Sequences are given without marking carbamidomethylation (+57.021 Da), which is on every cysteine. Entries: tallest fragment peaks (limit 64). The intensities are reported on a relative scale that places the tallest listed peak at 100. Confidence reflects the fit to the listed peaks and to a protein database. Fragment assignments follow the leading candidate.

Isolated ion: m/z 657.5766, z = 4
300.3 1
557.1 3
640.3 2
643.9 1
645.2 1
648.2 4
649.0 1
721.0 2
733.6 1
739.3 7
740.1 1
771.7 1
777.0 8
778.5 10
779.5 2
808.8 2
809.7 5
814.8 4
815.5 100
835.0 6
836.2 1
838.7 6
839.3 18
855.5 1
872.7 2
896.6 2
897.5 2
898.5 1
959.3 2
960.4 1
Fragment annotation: y7 at 808.8, y12^2 at 721.0, y13^2 at 778.5, y14^2 at 835.0, y14^3 at 557.1, y19^3 at 739.3, y20^3 at 777.0, y21^3 at 815.5
ID: LADIDKDGMLDMDEWALANHLIK (highly likely, 90%)
Molecular formula: C115H183N29O37S2; Matched intensity: 69%; Cleavages seen: 7 of 22; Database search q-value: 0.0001; Species: Magallana gigas; Stretches of unproven order: L1-A2, D5-M9, M12-A16, L17-K23

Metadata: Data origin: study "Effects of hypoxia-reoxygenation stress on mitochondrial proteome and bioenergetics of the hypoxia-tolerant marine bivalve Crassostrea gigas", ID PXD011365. Sample organism: Magallana gigas. Sample conditions: material: gill mitochondria; extract: phosphoprotein-enriched mitochondrial proteins. Digested with trypsin. MS2 resolution: low (0.5 m/z tolerance).